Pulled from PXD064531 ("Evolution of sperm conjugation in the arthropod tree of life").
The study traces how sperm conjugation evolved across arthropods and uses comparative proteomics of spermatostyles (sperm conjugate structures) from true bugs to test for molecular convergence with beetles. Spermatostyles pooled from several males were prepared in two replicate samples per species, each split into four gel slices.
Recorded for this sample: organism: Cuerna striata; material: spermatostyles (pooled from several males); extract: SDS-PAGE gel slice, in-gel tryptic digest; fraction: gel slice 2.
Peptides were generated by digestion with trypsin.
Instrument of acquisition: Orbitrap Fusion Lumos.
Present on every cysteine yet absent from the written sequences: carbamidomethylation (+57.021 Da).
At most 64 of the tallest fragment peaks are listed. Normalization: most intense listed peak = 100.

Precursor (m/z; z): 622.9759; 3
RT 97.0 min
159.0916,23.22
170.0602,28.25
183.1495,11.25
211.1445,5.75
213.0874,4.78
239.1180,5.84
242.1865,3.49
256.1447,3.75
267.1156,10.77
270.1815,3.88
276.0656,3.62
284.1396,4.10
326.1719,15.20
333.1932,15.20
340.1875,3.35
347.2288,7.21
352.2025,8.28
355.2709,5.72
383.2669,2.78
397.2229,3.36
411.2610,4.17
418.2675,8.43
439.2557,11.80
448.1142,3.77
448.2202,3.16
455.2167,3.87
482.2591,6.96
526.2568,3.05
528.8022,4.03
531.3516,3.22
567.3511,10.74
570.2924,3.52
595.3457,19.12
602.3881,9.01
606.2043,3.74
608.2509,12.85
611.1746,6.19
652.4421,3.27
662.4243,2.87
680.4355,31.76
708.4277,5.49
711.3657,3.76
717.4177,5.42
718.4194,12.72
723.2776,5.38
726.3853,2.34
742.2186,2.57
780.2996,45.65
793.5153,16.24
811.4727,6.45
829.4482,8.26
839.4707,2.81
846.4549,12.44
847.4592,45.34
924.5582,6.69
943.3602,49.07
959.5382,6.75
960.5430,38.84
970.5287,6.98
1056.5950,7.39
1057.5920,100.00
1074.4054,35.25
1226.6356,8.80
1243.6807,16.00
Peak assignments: 159.09 (immonium W), 242.19 (b2), 326.17 (internal-IPD), 333.19 (y2), 355.27 (b3), 439.26 (internal-IPDL), 448.11 (internal-GDCD), 448.22 (y3), 567.35 (b5), 570.29 (internal-PDLIM), 608.25 (y4), 652.44 (a6), 662.42 (b6-H2O), 680.44 (b6), 723.28 (y5), 780.30 (y6), 793.52 (b7), 924.56 (b8), 943.36 (y7), 1074.41 (y8)
Interpretation: IKIPDLIMYGDCDWK [confident]
Calculated mass: 1865.9056 Da
Mass error: +0.2 ppm
Backbone bonds with an ion: 11 of 14
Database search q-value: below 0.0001
Protein: Cytosol aminopeptidase (g.25466, A0A1B6F785)
Neutral mass: 1865.906 Da
Residues whose order the peaks leave open: I1-K2, P4-D5, W14-K15